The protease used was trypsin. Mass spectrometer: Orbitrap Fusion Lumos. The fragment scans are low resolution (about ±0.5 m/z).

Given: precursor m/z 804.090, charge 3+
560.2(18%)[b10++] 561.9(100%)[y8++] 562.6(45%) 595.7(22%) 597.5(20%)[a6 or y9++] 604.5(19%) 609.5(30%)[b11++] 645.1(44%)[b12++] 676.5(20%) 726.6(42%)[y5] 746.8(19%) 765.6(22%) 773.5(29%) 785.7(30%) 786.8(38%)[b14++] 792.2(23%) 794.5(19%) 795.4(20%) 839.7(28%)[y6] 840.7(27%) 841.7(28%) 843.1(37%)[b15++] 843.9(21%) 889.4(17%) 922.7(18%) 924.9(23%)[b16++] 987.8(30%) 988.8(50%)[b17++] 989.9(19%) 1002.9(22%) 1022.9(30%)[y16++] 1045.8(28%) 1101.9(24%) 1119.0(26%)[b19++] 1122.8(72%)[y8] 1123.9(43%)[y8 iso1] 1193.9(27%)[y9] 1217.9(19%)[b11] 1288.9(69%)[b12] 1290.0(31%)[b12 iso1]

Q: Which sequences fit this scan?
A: GPLVEEVHQEVAPWIYQIFR
Probability correct: 0.99
Close rivals: nothing close

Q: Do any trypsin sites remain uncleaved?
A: No.

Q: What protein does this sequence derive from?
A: Alpha-mannosidase (SELMODRAFT_266756, D8QZD8), residues 668 to 687; the same sequence is also encoded elsewhere (other genes: 1).

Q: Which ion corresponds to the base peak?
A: The peak at m/z 561.9 comes from y8++, that is, the last 8 residues (PWIYQIFR), charge 2+.

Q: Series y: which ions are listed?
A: y5, y6, y8, y9 and y16.